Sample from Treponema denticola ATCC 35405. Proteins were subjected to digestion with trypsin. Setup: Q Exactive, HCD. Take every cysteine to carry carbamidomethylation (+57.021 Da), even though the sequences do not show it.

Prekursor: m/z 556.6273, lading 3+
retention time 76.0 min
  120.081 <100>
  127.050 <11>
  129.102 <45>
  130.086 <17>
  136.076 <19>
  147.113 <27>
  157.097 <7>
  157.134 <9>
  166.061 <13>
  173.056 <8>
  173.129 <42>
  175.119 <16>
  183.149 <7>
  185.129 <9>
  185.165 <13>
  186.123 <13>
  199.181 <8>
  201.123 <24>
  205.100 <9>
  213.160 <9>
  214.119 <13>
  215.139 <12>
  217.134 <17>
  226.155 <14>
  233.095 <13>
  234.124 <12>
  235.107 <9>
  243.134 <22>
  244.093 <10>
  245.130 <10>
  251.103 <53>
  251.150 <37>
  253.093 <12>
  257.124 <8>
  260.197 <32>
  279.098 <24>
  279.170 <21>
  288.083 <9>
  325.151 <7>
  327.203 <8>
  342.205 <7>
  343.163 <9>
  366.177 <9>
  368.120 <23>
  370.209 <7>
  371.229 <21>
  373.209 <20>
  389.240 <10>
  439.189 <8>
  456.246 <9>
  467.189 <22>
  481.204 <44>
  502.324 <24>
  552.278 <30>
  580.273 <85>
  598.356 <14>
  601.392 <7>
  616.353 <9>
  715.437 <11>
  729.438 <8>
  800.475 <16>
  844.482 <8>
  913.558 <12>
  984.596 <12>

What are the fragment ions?
120.081: immonium F; 580.273: b(5); 129.102: y(1)-H2O; 481.204: b(4); 251.150: b(2); 260.197: y(2); 552.278: a(5); 147.113: y(1); 502.324: y(4); 368.120: internal-HDD; 467.189: internal-HDDV; 371.229: y(3)-H2O; 130.086: y(1)-NH3; 715.437: y(6); 389.240: y(3); 343.163: internal-ENV; 456.246: internal-ENVL; 366.177: b(3); 327.203: internal-NVL; 844.482: y(7); 325.151: internal-ENV-H2O; 601.392: y(5); 342.205: internal-VLE

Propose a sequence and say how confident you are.
IHDDVPFENVLELK (0.99)

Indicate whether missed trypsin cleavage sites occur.
None were missed.

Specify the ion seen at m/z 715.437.
m/z: 715.437 | Ion: y(6) | Description: the last 6 residues (NVLELK), charge 1+